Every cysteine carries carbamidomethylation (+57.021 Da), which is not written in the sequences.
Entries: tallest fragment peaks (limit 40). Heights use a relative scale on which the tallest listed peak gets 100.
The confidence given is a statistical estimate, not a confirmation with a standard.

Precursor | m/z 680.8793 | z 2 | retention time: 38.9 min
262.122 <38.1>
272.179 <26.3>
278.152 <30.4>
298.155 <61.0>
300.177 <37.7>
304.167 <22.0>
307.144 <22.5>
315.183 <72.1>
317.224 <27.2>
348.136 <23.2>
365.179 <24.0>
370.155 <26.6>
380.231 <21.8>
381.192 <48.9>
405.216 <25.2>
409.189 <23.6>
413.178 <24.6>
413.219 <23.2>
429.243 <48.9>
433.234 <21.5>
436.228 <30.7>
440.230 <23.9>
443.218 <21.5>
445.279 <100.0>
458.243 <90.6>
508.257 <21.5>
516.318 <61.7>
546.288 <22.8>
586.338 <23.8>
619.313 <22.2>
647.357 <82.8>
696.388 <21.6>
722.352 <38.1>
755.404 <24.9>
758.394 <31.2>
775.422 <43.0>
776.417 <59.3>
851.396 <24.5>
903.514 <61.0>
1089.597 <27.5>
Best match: ASIWKQMAGAGIK
ID confidence: confident
Formula: C61H101N17O16S
Calculated mass: 1359.7333 Da
Precursor mass error: +7.9 ppm
Share of listed intensity explained: 45%
Cleavages seen: 7 of 12
Source protein: 5-methyltetrahydropteroyltriglutamate--homocysteine S-methyltransferase (LOC123397666, A0A8I6XN02)
Precursor neutral mass: 1359.744 Da
Fragment assignments:
262.122 <38.1> unassigned
272.179 <26.3> unassigned
278.152 <30.4> unassigned
298.155 <61.0> unassigned
300.177 <37.7> unassigned
304.167 <22.0> unassigned
307.144 <22.5> unassigned
315.183 <72.1> WK internal
317.224 <27.2> y3
348.136 <23.2> unassigned
365.179 <24.0> unassigned
370.155 <26.6> unassigned
380.231 <21.8> unassigned
381.192 <48.9> unassigned
405.216 <25.2> unassigned
409.189 <23.6> unassigned
413.178 <24.6> unassigned
413.219 <23.2> unassigned
429.243 <48.9> unassigned
433.234 <21.5> unassigned
436.228 <30.7> unassigned
440.230 <23.9> b4-H2O
443.218 <21.5> unassigned
445.279 <100.0> y5
458.243 <90.6> b4
508.257 <21.5> unassigned
516.318 <61.7> y6
546.288 <22.8> unassigned
586.338 <23.8> b5
619.313 <22.2> unassigned
647.357 <82.8> y7
696.388 <21.6> b6-H2O
722.352 <38.1> unassigned
755.404 <24.9> unassigned
758.394 <31.2> y8-NH3
775.422 <43.0> y8
776.417 <59.3> unassigned
851.396 <24.5> unassigned
903.514 <61.0> y9
1089.597 <27.5> y10

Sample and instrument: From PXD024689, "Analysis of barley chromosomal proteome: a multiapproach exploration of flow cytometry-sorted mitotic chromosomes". Source species: Hordeum vulgare. The study characterises the proteome of barley mitotic metaphase chromosomes purified by flow cytometric sorting, testing several nuclease-assisted protein extraction and peptide fractionation protocols. Enrichment of chromosomal proteins was assessed against the original root-tip homogenate and the chromosome-depleted fraction. Experimental condition: strain: Morex. Digestion was done with trypsin. Tandem mass spectra were obtained on maXis.